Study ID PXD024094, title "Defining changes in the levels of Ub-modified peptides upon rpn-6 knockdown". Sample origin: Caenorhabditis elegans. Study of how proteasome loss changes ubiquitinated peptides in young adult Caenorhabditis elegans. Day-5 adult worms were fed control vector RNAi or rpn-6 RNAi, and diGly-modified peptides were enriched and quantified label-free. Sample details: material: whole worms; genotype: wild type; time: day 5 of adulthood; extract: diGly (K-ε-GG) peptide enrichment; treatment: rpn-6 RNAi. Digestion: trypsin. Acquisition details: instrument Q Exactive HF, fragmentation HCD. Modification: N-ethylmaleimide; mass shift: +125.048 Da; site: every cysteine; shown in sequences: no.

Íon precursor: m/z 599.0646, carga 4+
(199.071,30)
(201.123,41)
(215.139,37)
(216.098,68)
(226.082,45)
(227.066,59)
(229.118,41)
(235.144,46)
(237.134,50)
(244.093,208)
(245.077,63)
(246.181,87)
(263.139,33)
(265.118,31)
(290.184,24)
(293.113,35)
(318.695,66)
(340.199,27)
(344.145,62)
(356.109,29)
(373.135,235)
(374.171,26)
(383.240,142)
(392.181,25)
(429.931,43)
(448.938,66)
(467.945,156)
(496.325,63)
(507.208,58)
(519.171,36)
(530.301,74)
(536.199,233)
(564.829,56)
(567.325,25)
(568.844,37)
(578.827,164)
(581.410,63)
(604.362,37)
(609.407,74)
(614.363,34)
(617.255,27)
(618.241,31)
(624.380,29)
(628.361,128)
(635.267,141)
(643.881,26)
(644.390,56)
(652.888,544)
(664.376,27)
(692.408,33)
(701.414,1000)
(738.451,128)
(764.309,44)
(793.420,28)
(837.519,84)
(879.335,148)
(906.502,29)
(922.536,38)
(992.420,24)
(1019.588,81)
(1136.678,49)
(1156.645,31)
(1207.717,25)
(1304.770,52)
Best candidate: NEEYVEDLPPAGK[GG]VELIHVK
Chance of being right: 99%
Chemical formula: C107H169N27O35 | Theoretical neutral mass: 2392.2274 Da | Precursor error: +0.8 ppm | Backbone bonds with an ion: 16 of 19 | Measured neutral mass: 2392.229 Da | Order taken from the database: N1-E2, G12-K13, V19-K20
Identified fragments:
- 201.123: VE-CO internal
- 216.098: a2
- 226.082: b2-H2O
- 227.066: b2-NH3
- 229.118: VE internal
- 235.144: YV-CO internal
- 237.134: HV internal
- 244.093: b2
- 245.077: ED internal
- 246.181: y2
- 263.139: YV internal
- 265.118: EY-CO internal
- 293.113: EY internal
- 344.145: VED internal
- 356.109: b3-NH3
- 373.135: b3
- 374.171: EYV-H2O internal
- 383.240: y3
- 392.181: EYV internal
- 467.945: y12³⁺
- 496.325: y4
- 507.208: YVED internal
- 519.171: b4-NH3
- 536.199: b4
- 567.325: PAGK[GG]V internal
- 568.844: y9²⁺
- 604.362: y10²⁺
- 609.407: y5
- 617.255: b5-H2O
- 618.241: b5-NH3
- 635.267: b5
- 643.881: y11-H2O²⁺
- 652.888: y11²⁺
- 664.376: PPAGK[GG]V internal
- 692.408: y12-H2O²⁺
- 701.414: y12²⁺
- 738.451: y6
- 764.309: b6
- 837.519: y7
- 879.335: b7
- 992.420: b8
- 1136.678: y9
- 1207.717: y10
- 1304.770: y11